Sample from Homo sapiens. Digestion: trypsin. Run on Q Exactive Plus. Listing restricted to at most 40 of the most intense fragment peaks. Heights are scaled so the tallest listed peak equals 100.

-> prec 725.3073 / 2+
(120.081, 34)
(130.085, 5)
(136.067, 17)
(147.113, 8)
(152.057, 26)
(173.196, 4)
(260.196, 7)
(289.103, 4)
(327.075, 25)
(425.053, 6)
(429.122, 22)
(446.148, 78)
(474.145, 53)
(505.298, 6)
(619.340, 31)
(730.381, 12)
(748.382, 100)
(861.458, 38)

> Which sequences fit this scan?
  C(+57.02)NS(+79.97)FIENSSALK (prob. 99%)

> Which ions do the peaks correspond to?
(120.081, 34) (imm(F))
(130.085, 5) (y1-NH3)
(136.067, 17) (?)
(147.113, 8) (y1)
(152.057, 26) (?)
(173.196, 4) (?)
(260.196, 7) (y2)
(289.103, 4) (?)
(327.075, 25) (?)
(425.053, 6) (b3-NH3)
(429.122, 22) (?)
(446.148, 78) (?)
(474.145, 53) (?)
(505.298, 6) (y5)
(619.340, 31) (y6)
(730.381, 12) (?)
(748.382, 100) (y7)
(861.458, 38) (y8)

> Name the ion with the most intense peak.
m/z 748.382 is y7: the last 7 residues (ENSSALK), charge 1+.

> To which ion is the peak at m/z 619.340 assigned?
m/z 619.340: y6, the last 6 residues (NSSALK), charge 1+.